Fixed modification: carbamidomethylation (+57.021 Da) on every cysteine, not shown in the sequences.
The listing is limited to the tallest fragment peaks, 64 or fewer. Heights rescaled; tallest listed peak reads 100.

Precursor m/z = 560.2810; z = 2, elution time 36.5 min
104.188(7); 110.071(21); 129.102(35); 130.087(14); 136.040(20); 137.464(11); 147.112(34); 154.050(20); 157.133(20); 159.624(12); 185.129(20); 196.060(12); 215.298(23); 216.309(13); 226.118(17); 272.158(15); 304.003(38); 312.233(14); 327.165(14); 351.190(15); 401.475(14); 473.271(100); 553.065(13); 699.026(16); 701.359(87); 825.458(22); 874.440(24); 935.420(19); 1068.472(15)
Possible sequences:
* LASM[+15.9949]PMPQTK: very strong
Modified residues: oxidation on M4 | Formula: C47H82N12O15S2 | Calculated monoisotopic mass: 1118.5464 Da | Share of listed intensity explained: 57% | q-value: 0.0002 | Protein: Uncharacterized protein (HCBAA847_1766, A0AAI8MPG8) | Protein's organism: Helicobacter cinaedi | Measured neutral mass: 1118.547 Da | Stretches of unproven order: L1-A2, P5-M6, P7-T9
Identified fragments: 129.102 -> y1-H2O, 130.087 -> y1-NH3, 147.112 -> y1, 157.133 -> a2, 185.129 -> b2, 226.118 -> int PQ, 272.158 -> b3, 327.165 -> int PQT, 351.190 -> y6^2+, 473.271 -> y4, 701.359 -> y6, 935.420 -> y8

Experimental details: Material from Helicobacter cinaedi CCUG 18818 = ATCC BAA-847 was analysed. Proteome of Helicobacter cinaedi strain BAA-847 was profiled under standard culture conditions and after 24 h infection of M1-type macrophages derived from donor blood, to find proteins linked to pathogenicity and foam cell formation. Sample conditions: strain: ATCC BAA-847. Digestion protease: trypsin. The measurements were made on Q Exactive HF.